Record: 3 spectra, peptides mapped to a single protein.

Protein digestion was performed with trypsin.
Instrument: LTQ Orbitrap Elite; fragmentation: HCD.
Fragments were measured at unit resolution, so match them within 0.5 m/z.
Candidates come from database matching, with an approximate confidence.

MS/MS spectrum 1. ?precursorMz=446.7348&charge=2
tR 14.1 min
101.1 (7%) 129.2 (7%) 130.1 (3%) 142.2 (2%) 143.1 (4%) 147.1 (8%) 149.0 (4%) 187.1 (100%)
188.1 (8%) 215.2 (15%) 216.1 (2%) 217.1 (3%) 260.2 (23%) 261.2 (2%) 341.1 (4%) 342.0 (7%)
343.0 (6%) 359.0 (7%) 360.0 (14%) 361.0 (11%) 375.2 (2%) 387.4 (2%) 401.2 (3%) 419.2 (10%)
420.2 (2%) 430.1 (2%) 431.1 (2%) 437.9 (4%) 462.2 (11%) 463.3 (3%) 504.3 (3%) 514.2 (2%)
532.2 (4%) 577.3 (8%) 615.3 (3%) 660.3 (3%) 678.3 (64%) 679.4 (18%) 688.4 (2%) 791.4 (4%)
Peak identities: 147.1 -> y1 +K | 260.2 -> y2 +L | 375.2 -> y3 +D | 462.2 -> y4 +S | 577.3 -> y5 +D | 678.3 -> y6 +T | 791.4 -> y7 +L | 215.2 -> b2 +TL | 431.1 -> b4 +TD | 129.2 -> y1-H2O | 660.3 -> y6-H2O | 615.3 -> b6-H2O | 187.1 -> a2 | 437.9 -> p-H2O(2+) | 463.3 -> y4 isotope | 679.4 -> y6 isotope
Putative IDs:
#1 TLTDSDLK, 99%

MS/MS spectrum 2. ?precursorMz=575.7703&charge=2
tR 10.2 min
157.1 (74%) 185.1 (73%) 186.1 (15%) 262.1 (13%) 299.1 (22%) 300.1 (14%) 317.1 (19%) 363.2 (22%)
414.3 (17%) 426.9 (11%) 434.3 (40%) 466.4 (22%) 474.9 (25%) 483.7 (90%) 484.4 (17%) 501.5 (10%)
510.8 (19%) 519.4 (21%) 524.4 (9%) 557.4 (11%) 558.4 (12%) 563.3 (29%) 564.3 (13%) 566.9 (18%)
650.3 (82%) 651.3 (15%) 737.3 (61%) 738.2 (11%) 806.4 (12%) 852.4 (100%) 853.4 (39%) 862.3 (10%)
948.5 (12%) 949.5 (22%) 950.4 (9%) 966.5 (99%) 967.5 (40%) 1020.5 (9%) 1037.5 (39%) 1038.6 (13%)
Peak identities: 262.1 -> y2 +SR | 363.2 -> y3 +T | 434.3 -> y4 +A | 563.3 -> y5 +E | 650.3 -> y6 +S | 737.3 -> y7 +S | 852.4 -> y8 +D | 426.9 -> y8(2+) | 966.5 -> y9 +N | 483.7 -> y9(2+) | 1037.5 -> y10 +A | 519.4 -> y10(2+) | 185.1 -> b2 +LA | 299.1 -> b3 +N | 414.3 -> b4 +D | 474.9 -> y9-H2O(2+) | 1020.5 -> y10-NH3 | 157.1 -> a2 or y1-H2O | 948.5 -> y9-H2O or a10 | 566.9 -> p-H2O(2+) | 564.3 -> y5 isotope | 651.3 -> y6 isotope | 738.2 -> y7 isotope | 853.4 -> y8 isotope | 967.5 -> y9 isotope | 1038.6 -> y10 isotope
Putative IDs:
#1 LANDSSEATSR, 99%

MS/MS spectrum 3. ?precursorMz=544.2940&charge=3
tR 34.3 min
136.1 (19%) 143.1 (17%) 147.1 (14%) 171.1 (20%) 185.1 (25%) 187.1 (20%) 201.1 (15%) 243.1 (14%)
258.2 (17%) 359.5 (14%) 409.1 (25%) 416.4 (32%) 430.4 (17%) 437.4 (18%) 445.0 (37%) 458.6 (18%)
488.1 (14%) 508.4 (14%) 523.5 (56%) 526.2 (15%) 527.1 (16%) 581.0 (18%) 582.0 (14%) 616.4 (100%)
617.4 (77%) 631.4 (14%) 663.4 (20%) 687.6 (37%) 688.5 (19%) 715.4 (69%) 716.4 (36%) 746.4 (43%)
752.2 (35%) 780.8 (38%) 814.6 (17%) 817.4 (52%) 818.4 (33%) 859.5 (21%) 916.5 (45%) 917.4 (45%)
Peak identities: 416.4 -> y3 +QIR | 616.4 -> y5 +AE | 715.4 -> y6 +V | 814.6 -> y7 +V | 687.6 -> y13(2+) | 752.2 -> y14(2+) +E | 780.8 -> y15(2+) +G | 258.2 -> b3 +AGE | 746.4 -> b8 | 817.4 -> b9 +A | 409.1 -> b9(2+) | 916.5 -> b10 +V | 508.4 -> b11(2+) +V | 663.4 -> b14-H2O(2+) | 458.6 -> b10(2+) or y13(3+) | 716.4 -> y6 isotope | 818.4 -> b9 isotope
Putative IDs:
#1 AGEAGRGFAVVAEQIR, 99%

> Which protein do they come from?
Methyl-accepting chemotaxis sensory transducer (Ccel_2526, B8I689, Ruminiclostridium cellulolyticum).

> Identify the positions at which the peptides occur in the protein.
TLTDSDLK (93-100), AGEAGRGFAVVAEQIR (530-545), LANDSSEATSR (547-557).

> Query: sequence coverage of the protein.
Sequence coverage: 35/680 residues, 5%.